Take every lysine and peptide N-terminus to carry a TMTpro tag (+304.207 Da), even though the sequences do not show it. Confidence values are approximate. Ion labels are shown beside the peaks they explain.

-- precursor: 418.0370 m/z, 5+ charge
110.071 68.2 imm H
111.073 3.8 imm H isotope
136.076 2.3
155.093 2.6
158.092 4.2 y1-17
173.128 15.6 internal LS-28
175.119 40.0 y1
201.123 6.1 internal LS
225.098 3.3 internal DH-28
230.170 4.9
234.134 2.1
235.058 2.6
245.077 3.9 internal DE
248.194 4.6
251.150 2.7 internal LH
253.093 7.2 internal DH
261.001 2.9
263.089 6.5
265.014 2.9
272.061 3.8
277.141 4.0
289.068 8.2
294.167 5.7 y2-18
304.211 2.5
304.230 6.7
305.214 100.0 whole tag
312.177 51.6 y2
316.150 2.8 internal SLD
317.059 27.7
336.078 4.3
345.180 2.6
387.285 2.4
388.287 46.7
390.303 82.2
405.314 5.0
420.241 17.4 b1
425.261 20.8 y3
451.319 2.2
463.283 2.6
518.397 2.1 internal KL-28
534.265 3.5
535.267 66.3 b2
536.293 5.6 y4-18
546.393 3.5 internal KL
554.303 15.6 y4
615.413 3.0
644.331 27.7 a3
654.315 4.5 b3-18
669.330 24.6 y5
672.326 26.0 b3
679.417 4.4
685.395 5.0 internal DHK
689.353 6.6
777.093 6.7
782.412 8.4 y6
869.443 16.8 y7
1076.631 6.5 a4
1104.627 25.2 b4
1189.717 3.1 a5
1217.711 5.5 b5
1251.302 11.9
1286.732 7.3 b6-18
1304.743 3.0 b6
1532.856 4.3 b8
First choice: DDHKLSLDELHR, 99%
Formula: C78[13C]14H150N22[15N]4O28 | Calculated mass: 2085.1464 Da | Error: +1.1 ppm | Termini: one end was not made by the enzyme | Stretches of unproven order: none

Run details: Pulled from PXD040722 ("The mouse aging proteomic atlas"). The sample analysed here came from Mus musculus. The sample: strain: C57BL/6J; genotype: wild type; mixed in run: ages 6, 15, 24 and 30 months. Proteolysis was carried out with trypsin. Mass spectrometer used: Orbitrap Fusion Lumos.